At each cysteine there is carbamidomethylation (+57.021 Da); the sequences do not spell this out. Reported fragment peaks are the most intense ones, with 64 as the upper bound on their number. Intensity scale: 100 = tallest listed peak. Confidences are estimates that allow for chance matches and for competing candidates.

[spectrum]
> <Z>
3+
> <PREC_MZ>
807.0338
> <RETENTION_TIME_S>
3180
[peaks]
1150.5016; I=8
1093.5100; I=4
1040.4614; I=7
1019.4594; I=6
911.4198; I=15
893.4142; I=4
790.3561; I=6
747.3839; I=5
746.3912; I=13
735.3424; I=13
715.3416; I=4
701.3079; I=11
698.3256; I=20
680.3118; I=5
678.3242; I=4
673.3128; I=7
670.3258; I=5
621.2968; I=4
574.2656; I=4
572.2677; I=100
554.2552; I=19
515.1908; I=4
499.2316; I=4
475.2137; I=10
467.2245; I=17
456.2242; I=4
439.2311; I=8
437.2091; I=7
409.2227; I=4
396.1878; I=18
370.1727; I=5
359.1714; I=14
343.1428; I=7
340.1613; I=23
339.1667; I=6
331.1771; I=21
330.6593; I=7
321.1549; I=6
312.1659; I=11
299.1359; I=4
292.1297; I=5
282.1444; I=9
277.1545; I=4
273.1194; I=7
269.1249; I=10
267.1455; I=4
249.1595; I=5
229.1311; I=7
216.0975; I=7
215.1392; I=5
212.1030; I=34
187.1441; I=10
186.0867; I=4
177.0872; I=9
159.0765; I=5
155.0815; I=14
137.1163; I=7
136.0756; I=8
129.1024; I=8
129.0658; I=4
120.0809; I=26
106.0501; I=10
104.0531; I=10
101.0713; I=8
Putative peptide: LYQSAGGMPGGMPGGFPGGGAPPSGGAS, fairly high
Formula: C104H155N29O34S2 | Theoretical neutral mass: 2418.0733 Da | Precursor error: +2.6 ppm | Matched intensity: 67% | Bond coverage: 8 of 27 | Protein: Heat shock cognate 71 kDa protein (HSPA8, P11142) | Location: 610-637
Fragment matches: 106.0501 -> y1 +S | 177.0872 -> y2 +A | 475.2137 -> y6 | 572.2677 -> y7 +P | 911.4198 -> y12 | 277.1545 -> b2 +LY | 1019.4594 -> b11 | 1150.5016 -> b12 +M | 159.0765 -> y2-H2O | 216.0975 -> y3-H2O | 273.1194 -> y4-H2O | 554.2552 -> y7-H2O | 893.4142 -> y12-H2O | 790.3561 -> b8-H2O | 249.1595 -> a2 | 129.0658 -> internal-AG | 155.0815 -> internal-PG | 186.0867 -> internal-AGG | 212.1030 -> internal-PGG | 269.1249 -> internal-PGGG | 282.1444 -> internal-PPS | 292.1297 -> internal-YQ | 299.1359 -> internal-PSGG | 339.1667 -> internal-PPSG | 340.1613 -> internal-PGGGA | 343.1428 -> internal-GGMP | 359.1714 -> internal-PGGF | 370.1727 -> internal-PSGGA | 396.1878 -> internal-PPSGG | 456.2242 -> internal-PGGFP | 467.2245 -> internal-PPSGGA | 101.0713 -> Q immonium | 104.0531 -> M immonium | 120.0809 -> F immonium | 136.0756 -> Y immonium

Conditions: Derived from Homo sapiens. SILAC-labelled cell lysates mixed, limited proteolysis with proteinase K followed by trypsin (double digestion) or trypsin only (single digestion); bottom-up LC-MS/MS on a Q Exactive, three technical injections per biological replicate. Sample conditions: strain: MCF-7; material: cell lysate; method: SILAC, Q Exactive; silac pair: MCF-7 vs MCF-7 control. Fragmentation method: HCD.